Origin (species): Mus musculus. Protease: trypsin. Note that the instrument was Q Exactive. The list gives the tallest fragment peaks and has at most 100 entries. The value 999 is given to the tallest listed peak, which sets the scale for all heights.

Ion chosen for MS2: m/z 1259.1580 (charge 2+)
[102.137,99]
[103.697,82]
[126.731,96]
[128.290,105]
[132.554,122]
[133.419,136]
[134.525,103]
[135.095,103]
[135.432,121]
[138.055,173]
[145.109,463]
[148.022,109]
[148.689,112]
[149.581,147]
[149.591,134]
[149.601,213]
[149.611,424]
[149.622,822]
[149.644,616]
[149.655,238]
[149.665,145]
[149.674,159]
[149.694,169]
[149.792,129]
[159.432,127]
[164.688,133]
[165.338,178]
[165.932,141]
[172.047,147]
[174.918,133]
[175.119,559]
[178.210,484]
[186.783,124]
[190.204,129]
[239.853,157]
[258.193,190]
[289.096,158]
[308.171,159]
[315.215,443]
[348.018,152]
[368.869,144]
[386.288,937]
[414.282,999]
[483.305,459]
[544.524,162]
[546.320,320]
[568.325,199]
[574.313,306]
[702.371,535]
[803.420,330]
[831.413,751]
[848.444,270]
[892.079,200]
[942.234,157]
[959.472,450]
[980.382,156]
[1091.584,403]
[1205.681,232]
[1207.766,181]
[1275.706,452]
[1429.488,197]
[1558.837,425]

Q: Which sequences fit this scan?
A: [iTRAQ4plex]-LGVC[Carbamidomethyl]QEQPWALGTILNSSMLR
Match confidence: 99%

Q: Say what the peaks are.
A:
175.119	y1+
1091.584	y10+
1275.706	y12+
1558.837	y14+
258.193	b1+
315.215	b2+
414.282	b3+
574.313	b4+
702.371	b5+
831.413	b6+
959.472	b7+
386.288	a3+
546.320	a4+
803.420	a6+
289.096	internal C[Carbamidomethyl]Q
145.109	tag ion

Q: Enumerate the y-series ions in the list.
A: y1, y10, y12 and y14.

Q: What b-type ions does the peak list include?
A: b1, b2, b3, b4, b5, b6 and b7.